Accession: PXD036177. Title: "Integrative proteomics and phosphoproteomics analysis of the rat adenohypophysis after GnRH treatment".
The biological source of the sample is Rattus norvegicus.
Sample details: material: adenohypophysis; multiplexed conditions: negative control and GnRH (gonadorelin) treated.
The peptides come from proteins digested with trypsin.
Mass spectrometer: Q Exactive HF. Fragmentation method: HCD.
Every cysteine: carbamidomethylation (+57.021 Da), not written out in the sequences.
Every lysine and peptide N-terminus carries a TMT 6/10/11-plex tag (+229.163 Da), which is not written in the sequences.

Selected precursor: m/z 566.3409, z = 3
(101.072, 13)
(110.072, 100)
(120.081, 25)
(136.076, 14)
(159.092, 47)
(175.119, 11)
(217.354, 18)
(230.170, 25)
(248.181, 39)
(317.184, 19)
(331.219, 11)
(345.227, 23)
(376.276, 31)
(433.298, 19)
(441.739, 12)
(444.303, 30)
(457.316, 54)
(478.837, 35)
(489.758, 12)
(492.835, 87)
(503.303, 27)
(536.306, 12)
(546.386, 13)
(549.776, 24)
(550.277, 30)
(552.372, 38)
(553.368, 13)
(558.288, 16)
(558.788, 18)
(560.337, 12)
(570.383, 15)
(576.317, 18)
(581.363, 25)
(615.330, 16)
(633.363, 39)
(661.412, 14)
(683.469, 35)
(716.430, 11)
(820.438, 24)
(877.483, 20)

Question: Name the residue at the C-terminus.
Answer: Lysine, written K.

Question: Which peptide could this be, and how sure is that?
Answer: INILHSEDLGK (firm, 99%)

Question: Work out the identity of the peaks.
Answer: 110.072 is imm H, 230.170 is tag ion, 376.276 is y1, 433.298 is y2, 546.386 is y3, 552.372 is b3-H2O, 560.337 is prec-H2O^3, 570.383 is b3, 576.317 is b8^2, 661.412 is y4, 683.469 is b4, 877.483 is y6

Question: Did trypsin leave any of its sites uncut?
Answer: No missed cleavages.

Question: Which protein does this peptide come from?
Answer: SUMO-activating enzyme subunit 2 (Uba2, B1WC32), residues 529 to 539.

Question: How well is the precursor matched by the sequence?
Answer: By calculation the m/z is 566.3381, which means an error of +4.9 ppm.

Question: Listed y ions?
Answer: y1, y2, y3, y4 and y6.